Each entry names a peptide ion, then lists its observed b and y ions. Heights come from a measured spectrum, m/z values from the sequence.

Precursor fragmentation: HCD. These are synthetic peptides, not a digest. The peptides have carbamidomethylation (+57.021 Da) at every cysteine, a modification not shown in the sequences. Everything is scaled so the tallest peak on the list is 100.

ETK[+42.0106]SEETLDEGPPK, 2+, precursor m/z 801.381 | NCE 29
147.113 1 y1
231.098 4 b2
244.166 9 y2
341.218 41 y3
398.240 45 y4
401.203 12 b3
488.235 3 b4
527.282 26 y5
642.309 27 y6
686.336 15 y12++
728.328 3 b13++
736.859 1 y13++
755.393 27 y7
856.441 48 y8
985.484 53 y9
1114.526 49 y10
1201.558 100 y11
1371.664 8 y12

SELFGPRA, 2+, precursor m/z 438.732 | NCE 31
217.082 77 b2
274.153 2 y5++
330.166 9 b3
343.209 8 y3
400.230 71 y4
547.299 100 y5
660.383 74 y6

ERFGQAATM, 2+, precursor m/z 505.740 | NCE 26
150.058 46 y1
251.106 75 y2
286.151 4 b2
322.143 3 y3
345.172 7 b6++
380.690 13 b7++
431.214 22 b8++
618.299 15 b5
689.337 33 b6
725.329 4 y7
760.374 100 b7
861.421 48 b8

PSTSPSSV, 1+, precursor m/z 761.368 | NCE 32
185.092 31 b2
205.118 7 y2
286.140 8 b3
292.150 7 y3
373.172 27 b4
389.203 100 y4
470.225 4 b5
476.235 22 y5
557.257 4 b6
577.283 3 y6
644.289 5 b7
664.315 3 y7

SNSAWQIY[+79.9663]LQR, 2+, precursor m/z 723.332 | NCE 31
175.119 29 y1
202.082 42 b2
289.114 28 b3
303.178 11 y2
360.151 17 b4
416.262 16 y3
450.721 2 y6++
543.760 10 y7++
546.231 11 b5
659.291 71 y4
674.289 5 b6
772.375 88 y5
900.434 23 y6
1086.513 100 y7
1157.550 29 y8
1244.582 20 y9

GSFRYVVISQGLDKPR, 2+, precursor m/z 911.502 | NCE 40
175.119 38 y1
272.172 35 y2
292.129 2 b3
400.267 100 y3
448.230 20 b4
505.277 1 b9++
515.294 4 y4
611.294 4 b5
685.399 7 y6
710.362 5 b6
809.430 12 b7
813.458 4 y7
900.490 18 y8
922.515 9 b8
1009.547 3 b9
1013.574 17 y9
1112.642 18 y10
1137.605 2 b10
1194.627 9 b11
1211.711 13 y11
1307.711 3 b12
1374.774 14 y12
1422.738 31 b13
1550.833 4 b14

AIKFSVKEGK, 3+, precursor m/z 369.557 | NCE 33
147.113 79 y1
185.128 13 b2
204.134 61 y2
280.674 3 y5++
324.190 7 y6++
333.177 63 y3
397.724 14 y7++
460.292 8 b4
461.272 74 y4
461.771 45 y8++
547.324 13 b5
560.340 24 y5
647.372 89 y6
794.441 100 y7
922.536 6 y8

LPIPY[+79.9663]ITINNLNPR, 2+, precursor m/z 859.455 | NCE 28
211.144 13 b2
272.172 5 y2
324.228 5 b3
386.215 2 y3
613.342 2 y5
664.311 1 b5
697.845 100 y11++
727.385 6 y6
754.387 9 y12++
802.913 4 y13++
840.469 3 y7
941.516 7 y8
1054.600 4 y9
1297.630 2 y10
1394.683 27 y11
1507.767 3 y12

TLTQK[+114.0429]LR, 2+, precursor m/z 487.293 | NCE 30
175.119 9 y1
215.139 25 b2
288.203 9 y2
316.187 3 b3
329.703 2 y4++
380.227 12 y5++
436.769 3 y6++
530.341 19 y3
658.399 24 y4
759.447 100 y5
872.531 3 y6

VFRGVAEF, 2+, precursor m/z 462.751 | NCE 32
166.086 100 y1
247.144 2 b2
295.129 2 y2
403.245 8 b3
460.267 8 b4
559.335 27 b5
630.372 67 b6
678.357 10 y6
759.415 84 b7
825.425 13 y7

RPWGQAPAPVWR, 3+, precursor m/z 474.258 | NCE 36
175.119 20 y1
254.161 21 b2
279.163 22 y4++
313.164 5 b5++
348.682 6 b6++
361.198 17 y2
363.208 3 y6++
397.209 2 b7++
440.240 6 b3
460.267 16 y3
497.262 22 b4
557.319 100 y4
625.320 56 b5
628.357 25 y5
696.358 44 b6
725.409 66 y6
796.446 5 y7
864.448 4 b8

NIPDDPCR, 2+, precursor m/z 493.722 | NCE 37
175.119 8 y1
228.134 4 b2
380.158 11 y6++
432.202 100 y3
547.229 18 y4
662.256 16 y5
759.309 39 y6

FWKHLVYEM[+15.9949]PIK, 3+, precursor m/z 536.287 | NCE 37
147.113 54 y1
260.197 12 y2
300.158 11 b4++
334.155 23 b2
356.700 9 b5++
357.250 100 y3
398.699 2 y6++
406.234 7 b6++
462.250 6 b3
487.766 5 b7++
504.285 20 y4
552.287 16 b8++
599.309 19 b4
625.805 5 b9++
633.328 18 y5
637.352 3 y10++
712.393 21 b5
730.392 3 y11++
796.391 33 y6
811.461 9 b6
895.459 24 y7
974.525 3 b7
1008.543 11 y8
1145.602 3 y9
1250.603 2 b9

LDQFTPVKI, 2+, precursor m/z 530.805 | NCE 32
132.102 8 y1
228.663 3 y4++
229.118 38 b2
260.197 79 y2
279.186 2 y5++
357.177 28 b3
359.265 7 y3
416.750 2 y7++
456.318 100 y4
504.245 5 b4
557.366 41 y5
605.293 6 b5
702.346 3 b6
704.434 33 y6
801.414 2 b7
832.493 28 y7
929.509 6 b8
947.520 61 y8